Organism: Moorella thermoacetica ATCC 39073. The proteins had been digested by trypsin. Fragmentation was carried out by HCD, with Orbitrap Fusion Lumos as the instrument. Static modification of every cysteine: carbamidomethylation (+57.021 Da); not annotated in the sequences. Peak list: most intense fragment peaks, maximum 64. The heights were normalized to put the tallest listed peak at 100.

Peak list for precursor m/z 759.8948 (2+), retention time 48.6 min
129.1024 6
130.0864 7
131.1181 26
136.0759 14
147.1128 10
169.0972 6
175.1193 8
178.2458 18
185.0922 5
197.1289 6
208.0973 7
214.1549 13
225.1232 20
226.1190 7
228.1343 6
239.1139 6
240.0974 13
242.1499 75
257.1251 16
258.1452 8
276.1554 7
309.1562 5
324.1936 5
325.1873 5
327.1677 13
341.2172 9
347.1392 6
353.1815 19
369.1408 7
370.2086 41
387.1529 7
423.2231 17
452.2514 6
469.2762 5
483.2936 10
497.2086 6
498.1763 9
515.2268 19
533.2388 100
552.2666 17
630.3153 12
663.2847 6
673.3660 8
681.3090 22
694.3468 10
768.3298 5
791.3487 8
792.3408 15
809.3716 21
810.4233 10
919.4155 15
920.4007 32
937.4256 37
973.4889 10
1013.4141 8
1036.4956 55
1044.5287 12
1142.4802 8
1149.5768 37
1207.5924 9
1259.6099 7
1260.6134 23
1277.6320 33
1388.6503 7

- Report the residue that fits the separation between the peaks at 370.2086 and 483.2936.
  Observed difference: 113.0850. Matching residue: leucine or isoleucine (L/I). Residue mass: 113.0841.

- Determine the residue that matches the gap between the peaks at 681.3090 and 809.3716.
  The residue mass of glutamine (Q) is 128.0586, which matches the gap of 128.0626.

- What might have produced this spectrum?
  1. LQQLVQQEEFEK - 99%

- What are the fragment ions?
  129.1024 [y1-H2O] | 130.0864 [y1-NH3] | 147.1128 [y1] | 214.1549 [a2] | 225.1232 [b2-NH3] | 228.1343 [int VQ] | 242.1499 [b2] | 257.1251 [int QQ] | 258.1452 [y2-H2O] | 276.1554 [y2] | 341.2172 [int QLV] | 353.1815 [b3-NH3] | 369.1408 [int QEE-H2O] | 370.2086 [b3] | 387.1529 [int QEE] | 423.2231 [y3] | 469.2762 [int QQLV] | 483.2936 [b4] | 552.2666 [y4] | 630.3153 [y10-H2O++] | 681.3090 [y5] | 694.3468 [y11-H2O++] | 792.3408 [y6-NH3] | 809.3716 [y6] | 919.4155 [y7-H2O] | 920.4007 [y7-NH3] | 937.4256 [y7] | 1036.4956 [y8] | 1149.5768 [y9] | 1260.6134 [y10-NH3] | 1277.6320 [y10]

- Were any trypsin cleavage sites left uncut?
  No missed cleavages.